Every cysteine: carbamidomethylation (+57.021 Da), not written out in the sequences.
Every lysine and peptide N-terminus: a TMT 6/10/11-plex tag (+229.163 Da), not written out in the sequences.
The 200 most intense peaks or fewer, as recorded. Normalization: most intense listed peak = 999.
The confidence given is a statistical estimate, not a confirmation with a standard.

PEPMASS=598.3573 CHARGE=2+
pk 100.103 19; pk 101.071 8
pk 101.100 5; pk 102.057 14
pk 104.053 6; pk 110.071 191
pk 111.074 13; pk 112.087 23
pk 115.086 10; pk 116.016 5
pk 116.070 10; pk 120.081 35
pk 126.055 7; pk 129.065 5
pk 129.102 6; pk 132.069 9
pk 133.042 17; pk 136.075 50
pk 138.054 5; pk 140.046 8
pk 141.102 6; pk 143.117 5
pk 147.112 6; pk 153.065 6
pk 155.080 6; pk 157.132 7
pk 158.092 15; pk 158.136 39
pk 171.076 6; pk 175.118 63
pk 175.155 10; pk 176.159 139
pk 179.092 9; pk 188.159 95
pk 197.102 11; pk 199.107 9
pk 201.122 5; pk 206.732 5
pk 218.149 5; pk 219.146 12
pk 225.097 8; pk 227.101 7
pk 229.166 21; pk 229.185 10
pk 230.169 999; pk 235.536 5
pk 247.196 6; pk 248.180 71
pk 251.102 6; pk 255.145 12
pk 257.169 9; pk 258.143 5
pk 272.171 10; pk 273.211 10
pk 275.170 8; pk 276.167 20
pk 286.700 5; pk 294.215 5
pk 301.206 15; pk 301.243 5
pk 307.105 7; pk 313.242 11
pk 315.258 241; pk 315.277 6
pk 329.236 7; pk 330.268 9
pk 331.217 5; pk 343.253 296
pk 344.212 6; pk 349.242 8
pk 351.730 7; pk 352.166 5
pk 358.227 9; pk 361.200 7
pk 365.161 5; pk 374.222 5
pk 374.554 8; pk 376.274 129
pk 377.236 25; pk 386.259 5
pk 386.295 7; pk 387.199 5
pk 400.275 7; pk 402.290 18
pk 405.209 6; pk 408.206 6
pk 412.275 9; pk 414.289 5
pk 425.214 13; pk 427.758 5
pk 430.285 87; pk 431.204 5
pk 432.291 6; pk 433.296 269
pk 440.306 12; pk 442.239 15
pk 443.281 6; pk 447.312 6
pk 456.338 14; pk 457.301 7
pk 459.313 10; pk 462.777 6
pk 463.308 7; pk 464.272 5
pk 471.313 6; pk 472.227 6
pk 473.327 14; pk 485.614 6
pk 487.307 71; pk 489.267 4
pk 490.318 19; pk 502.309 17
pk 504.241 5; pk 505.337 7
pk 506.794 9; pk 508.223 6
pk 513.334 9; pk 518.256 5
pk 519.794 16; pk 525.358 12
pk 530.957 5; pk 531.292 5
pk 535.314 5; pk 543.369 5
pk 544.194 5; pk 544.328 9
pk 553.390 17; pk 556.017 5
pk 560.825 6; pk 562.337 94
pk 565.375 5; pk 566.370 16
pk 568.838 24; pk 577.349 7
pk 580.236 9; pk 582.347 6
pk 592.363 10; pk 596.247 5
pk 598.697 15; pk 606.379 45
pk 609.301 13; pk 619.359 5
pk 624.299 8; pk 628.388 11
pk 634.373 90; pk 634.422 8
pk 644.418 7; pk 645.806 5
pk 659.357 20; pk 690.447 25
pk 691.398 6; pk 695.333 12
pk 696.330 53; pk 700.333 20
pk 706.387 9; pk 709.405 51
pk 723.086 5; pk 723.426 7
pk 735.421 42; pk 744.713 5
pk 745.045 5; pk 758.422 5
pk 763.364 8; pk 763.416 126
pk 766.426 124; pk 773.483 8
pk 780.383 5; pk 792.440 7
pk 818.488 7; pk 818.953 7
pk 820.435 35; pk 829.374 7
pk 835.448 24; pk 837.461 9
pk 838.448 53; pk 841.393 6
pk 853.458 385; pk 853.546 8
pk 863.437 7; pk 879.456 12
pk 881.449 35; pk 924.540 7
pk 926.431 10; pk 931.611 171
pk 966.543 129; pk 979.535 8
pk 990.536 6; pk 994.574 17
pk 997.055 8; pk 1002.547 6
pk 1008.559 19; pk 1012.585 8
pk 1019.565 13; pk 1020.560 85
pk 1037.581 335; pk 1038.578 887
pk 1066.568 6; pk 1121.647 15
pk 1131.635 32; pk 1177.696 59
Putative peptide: ISGFEGK - 99%
Modified residues: only the fixed ones
Monoisotopic mass: 1194.7014 Da
Precursor error: -1.1 ppm
Matched intensity: 45%
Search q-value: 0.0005
Protein: Cytosol aminopeptidase (NEMVEDRAFT_v1g247890, A7SX56)
Location: 80-86
Species: Nematostella vectensis
Precursor neutral mass: 1194.700 Da
Residues the ladder does not order: none
Ions assigned: 120.08 is Imm-F, 230.17 is cleaved tag, 315.26 is a1, 343.25 is b1, 376.27 is y1, 402.29 is a2, 412.28 is b2-H2O, 430.29 is b2, 433.30 is y2, 459.31 is a3, 487.31 is b3, 544.33 is y3-H2O, 562.34 is y3, 606.38 is a4, 634.37 is b4, 691.40 is y4-H2O, 709.41 is y4, 735.42 is a5, 763.42 is b5, 766.43 is y5, 792.44 is a6, 820.44 is b6, 835.45 is y6-H2O, 853.46 is y6

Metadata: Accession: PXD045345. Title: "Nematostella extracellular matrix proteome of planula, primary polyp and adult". In terms of species, the sample is from Nematostella vectensis. Sample conditions: material: decellularized mesoglea (extracellular matrix). Enzyme: trypsin. What were the spectra measured on? Q Exactive.